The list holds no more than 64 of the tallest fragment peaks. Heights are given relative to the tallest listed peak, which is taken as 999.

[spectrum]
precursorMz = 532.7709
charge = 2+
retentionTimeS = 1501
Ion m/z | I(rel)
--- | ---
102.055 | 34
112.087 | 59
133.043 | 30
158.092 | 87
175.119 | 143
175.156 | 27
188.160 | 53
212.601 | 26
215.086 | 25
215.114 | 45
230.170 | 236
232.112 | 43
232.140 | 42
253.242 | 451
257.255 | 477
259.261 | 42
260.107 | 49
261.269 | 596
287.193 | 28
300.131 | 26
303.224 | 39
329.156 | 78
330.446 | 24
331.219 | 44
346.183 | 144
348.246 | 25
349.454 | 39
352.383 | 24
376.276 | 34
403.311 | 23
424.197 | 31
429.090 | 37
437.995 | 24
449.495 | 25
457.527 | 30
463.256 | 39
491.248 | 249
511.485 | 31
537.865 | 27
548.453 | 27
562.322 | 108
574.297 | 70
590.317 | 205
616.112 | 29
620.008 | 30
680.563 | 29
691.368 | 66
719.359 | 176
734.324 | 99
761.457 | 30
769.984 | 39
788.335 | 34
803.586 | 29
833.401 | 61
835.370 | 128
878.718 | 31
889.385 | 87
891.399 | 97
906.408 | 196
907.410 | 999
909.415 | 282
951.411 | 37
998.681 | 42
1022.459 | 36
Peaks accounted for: b2 (491.248); tag ion (230.170); b3 (590.317); b4 (719.359); y3 (346.183); y1 (175.119); a3 (562.322); y6 (734.324); y1-NH3 (158.092); y3-NH3 (329.156); y5 (574.297); a4 (691.368); b5 (833.401); imm R-NH3 (112.087); y2-NH3 (215.114); b1 (331.219); y2 (232.140); a1 (303.224); a2 (463.256); imm E (102.055); imm C(cam) (133.043)
Top hit: (tmt)-TC(cam)VENGR
Confidence: 99%
Formula: C39[13C]4H74N13[15N]O15S; Mass error: -1.0 ppm; Share of listed intensity explained: 32%; Cleavages seen: 6 of 6; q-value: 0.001; Taxon: Mytilus galloprovincialis; Neutral mass: 1063.527 Da; Residues the ladder does not order: none

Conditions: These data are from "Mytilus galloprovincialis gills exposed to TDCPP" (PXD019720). The sample material stems from Mytilus galloprovincialis. Recorded for this sample: run type: fraction series; material: gills; mixed conditions: control, solvent control (acetone) and TDCPP 10 µg/L at 7 and 28 days; extract: high pH reversed-phase peptide fraction; fraction: fraction 1. The digestion used trypsin. Instrument | LTQ Orbitrap Elite.